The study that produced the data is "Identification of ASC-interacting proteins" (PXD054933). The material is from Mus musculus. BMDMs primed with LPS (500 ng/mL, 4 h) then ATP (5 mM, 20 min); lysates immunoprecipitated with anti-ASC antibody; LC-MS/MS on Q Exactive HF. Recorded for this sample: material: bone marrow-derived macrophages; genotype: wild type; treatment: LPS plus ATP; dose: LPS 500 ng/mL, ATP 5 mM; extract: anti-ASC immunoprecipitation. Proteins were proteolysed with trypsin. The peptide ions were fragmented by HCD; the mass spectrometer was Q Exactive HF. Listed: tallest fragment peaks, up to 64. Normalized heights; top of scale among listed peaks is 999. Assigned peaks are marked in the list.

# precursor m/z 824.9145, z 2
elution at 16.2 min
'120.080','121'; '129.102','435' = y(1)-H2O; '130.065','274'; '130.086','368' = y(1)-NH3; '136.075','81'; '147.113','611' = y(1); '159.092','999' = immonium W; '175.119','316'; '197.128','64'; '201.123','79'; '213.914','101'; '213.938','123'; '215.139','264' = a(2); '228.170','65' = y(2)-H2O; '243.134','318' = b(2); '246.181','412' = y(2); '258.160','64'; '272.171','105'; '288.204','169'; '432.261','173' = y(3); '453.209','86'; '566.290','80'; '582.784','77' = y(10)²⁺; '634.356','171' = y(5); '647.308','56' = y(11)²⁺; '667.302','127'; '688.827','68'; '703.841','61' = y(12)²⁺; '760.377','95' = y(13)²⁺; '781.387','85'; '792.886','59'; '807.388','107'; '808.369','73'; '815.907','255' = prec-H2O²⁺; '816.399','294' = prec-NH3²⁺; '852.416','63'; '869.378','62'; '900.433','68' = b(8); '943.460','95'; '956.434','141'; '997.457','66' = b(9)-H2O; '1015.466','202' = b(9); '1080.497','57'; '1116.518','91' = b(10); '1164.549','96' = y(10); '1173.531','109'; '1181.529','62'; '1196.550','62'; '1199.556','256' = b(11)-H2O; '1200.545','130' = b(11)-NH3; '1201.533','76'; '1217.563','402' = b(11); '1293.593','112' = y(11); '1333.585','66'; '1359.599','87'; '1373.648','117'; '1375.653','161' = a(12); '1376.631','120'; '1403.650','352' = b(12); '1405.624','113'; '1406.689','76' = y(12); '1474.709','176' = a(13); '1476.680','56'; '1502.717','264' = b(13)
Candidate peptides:
1. ELIEGSRDDTTWVK (prob. 99%)
Modified residues: none
Chemical formula: C71H113N19O26
Monoisotopic mass: 1647.8104 Da
Mass error: +2.4 ppm
Cleavages seen: 10 of 13
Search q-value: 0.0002
From protein: Microtubule-actin cross-linking factor 1, isoforms 6/7 (Macf1, Q69ZZ9)
Organism: Mus musculus
Neutral mass: 1647.814 Da
Stretches of unproven order: G5-D8